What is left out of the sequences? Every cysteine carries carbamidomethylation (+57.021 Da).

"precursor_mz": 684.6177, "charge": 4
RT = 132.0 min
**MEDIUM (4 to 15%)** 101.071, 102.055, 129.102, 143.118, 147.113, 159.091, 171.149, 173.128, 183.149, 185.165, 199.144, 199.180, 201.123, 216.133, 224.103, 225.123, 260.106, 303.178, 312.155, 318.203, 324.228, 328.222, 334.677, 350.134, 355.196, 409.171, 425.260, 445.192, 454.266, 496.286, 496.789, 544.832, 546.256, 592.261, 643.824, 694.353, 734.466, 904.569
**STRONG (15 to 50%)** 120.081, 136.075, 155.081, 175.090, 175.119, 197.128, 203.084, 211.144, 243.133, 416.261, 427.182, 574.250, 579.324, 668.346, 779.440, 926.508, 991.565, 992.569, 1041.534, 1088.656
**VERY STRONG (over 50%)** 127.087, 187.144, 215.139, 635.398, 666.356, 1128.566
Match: AMGPPPTPHFNVLADTPSGLVPLHLR via the M+1 peak (0.90)
Modifications: none
Chemical formula: C125H196N34O33S
Monoisotopic mass: 2733.4425 Da
Matched intensity: 23%
Protein: SWI/SNF complex subunit SMARCC1 (SMARCC1, Q92922)
Position in protein: 547-572
Protein's organism: Homo sapiens
Peak annotations: 175.119 -> y1, 425.260 -> y3, 635.398 -> y5, 318.203 -> y5^2, 734.466 -> y6, 904.569 -> y8, 1088.656 -> y10, 544.832 -> y10^2, 203.084 -> b2, 260.106 -> b3, 1041.534 -> b21-H2O^2, 175.090 -> a2, 355.196 -> int. PSGL, 454.266 -> int. PSGLV, 120.081 -> imm(F)

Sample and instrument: Species: Homo sapiens. Sample details: method: strong cation exchange fractionation; extract: strong cation exchange peptide fraction; fraction: SCX fraction X. Fragmented using HCD.